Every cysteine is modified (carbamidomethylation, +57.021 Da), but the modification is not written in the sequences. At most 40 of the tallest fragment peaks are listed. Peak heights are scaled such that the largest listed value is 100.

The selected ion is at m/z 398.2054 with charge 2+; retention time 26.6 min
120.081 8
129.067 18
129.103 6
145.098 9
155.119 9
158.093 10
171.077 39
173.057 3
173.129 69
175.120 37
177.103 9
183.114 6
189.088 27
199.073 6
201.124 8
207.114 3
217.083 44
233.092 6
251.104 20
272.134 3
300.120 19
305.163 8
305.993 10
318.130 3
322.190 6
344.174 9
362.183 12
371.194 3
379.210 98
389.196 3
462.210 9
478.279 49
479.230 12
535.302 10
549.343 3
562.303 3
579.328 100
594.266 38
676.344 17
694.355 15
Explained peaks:
- y5+, 579.328
- y3+, 379.210
- internal TV-CO, 173.129
- y4+, 478.279
- b2+, 217.083
- y1+, 175.120
- a2+, 189.088
- b3-H2O+, 300.120
- y6-H2O+, 676.344
- y6+, 694.355
- y3-NH3+, 362.183
- y1-NH3+, 158.093
- internal TV, 201.124
- imm F, 120.081
- y2-NH3+, 305.163
- internal TV-H2O, 183.114
- b2-H2O+, 199.073
- y2+, 322.190
- y5-NH3+, 562.303
- b3+, 318.130
- p-H2O++, 389.196
Best hit: TDTVGFR (firm, 99%)
Modifications: none
Elemental formula: C34H54N10O12
Theoretical neutral mass: 794.3923 Da
Error: +5.0 ppm
Matched intensity: 71%
Backbone bonds with an ion: 6 of 6

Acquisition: The sample is from Homo sapiens. MS2 fragmentation method: HCD.